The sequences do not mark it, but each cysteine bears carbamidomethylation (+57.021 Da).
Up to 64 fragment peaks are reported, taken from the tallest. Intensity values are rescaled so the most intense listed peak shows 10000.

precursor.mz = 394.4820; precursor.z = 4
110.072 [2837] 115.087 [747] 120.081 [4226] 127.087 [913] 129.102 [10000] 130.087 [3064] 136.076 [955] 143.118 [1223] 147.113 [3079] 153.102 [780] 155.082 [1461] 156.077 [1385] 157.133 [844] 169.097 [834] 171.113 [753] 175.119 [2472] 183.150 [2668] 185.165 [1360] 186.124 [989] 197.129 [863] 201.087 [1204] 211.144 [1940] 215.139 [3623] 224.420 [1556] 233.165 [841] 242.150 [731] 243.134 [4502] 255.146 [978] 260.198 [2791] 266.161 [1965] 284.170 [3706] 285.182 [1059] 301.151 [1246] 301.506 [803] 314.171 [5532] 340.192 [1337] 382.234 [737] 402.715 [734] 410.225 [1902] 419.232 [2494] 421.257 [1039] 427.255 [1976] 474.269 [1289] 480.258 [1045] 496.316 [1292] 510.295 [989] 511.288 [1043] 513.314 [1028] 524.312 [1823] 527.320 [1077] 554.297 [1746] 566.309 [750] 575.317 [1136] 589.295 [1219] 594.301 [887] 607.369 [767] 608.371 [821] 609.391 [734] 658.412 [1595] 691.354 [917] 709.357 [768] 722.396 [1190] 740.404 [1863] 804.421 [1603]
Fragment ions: {"129.102": "y1-H2O", "314.171": "b3", "243.134": "b2", "284.170": "y2", "215.139": "a2", "147.113": "y1", "130.087": "y1-NH3", "110.072": "immonium H", "419.232": "y8^2+", "427.255": "b4", "266.161": "y2-H2O", "410.225": "y8-H2O^2+", "740.404": "y7", "524.312": "b5", "554.297": "PGGKVD internal", "496.316": "a5", "722.396": "y7-H2O", "480.258": "y4-H2O", "566.309": "y11-NH3^2+"}
Peptide call: LEALPLTPGGKVDHK
Match confidence: 90%
Calculated mass: 1573.8828 Da | Precursor error: +10.2 ppm | Explained intensity: 50% | Backbone bonds with an ion: 8 of 14 | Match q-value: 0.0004 | Order not shown by the fragments: L1-E2, L6-T7, G9-D13
Apparently also in the isolation window: KGDPILFSKDEGIR (4+, m/z 394.47): y1 175.119, b2 186.124, b3 301.151, y4 474.269, b5 511.288, y5 589.295, y7 804.421

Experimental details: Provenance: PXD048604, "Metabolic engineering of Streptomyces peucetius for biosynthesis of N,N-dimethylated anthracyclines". Species of origin: Streptomyces peucetius subsp. caesius. Digestion enzyme: trypsin. Fragmentation was carried out by HCD, with Q Exactive HF as the instrument.